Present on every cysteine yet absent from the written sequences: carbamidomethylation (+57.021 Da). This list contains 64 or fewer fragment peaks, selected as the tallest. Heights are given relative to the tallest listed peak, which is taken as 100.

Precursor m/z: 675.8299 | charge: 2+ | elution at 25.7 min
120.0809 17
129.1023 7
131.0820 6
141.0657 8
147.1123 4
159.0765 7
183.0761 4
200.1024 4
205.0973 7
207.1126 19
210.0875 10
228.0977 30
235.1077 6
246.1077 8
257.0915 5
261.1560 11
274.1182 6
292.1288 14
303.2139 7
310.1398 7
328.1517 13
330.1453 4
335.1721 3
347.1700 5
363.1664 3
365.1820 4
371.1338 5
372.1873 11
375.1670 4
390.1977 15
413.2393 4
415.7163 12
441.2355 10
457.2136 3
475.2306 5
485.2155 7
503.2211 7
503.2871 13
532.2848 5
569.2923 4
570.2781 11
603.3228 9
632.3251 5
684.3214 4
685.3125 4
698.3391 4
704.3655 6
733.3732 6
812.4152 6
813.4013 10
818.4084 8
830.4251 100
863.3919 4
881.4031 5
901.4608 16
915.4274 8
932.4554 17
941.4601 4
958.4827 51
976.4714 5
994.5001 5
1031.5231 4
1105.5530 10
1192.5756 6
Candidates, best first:
1) GTSFGAPTEIENK | 99%
Calculated mass: 1349.6463 Da; Error: -0.8 ppm; Backbone bonds with an ion: 11 of 12; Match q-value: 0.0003
Marked peaks: {"147.1123": "y1", "261.1560": "y2", "390.1977": "y3", "503.2871": "y4", "632.3251": "y5", "733.3732": "y6", "830.4251": "y7", "415.7163": "y7²⁺", "901.4608": "y8", "958.4827": "y9", "1105.5530": "y10", "1192.5756": "y11", "159.0765": "b2", "246.1077": "b3", "129.1023": "y1-H2O", "372.1873": "y3-H2O", "812.4152": "y7-H2O", "813.4013": "y7-NH3", "941.4601": "y9-NH3", "141.0657": "b2-H2O", "228.0977": "b3-H2O", "375.1670": "b4-H2O", "503.2211": "b6-H2O", "131.0820": "a2", "205.0973": "int. FG", "207.1126": "int. SF-CO", "235.1077": "int. SF", "274.1182": "int. SFG-H2O", "292.1288": "int. SFG", "310.1398": "int. PTE-H2O", "328.1517": "int. PTE", "363.1664": "int. SFGA", "441.2355": "int. PTEI", "570.2781": "int. PTEIE", "684.3214": "int. PTEIEN", "120.0809": "immonium F"}

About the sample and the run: Protease: trypsin. Setup: Q Exactive HF, HCD.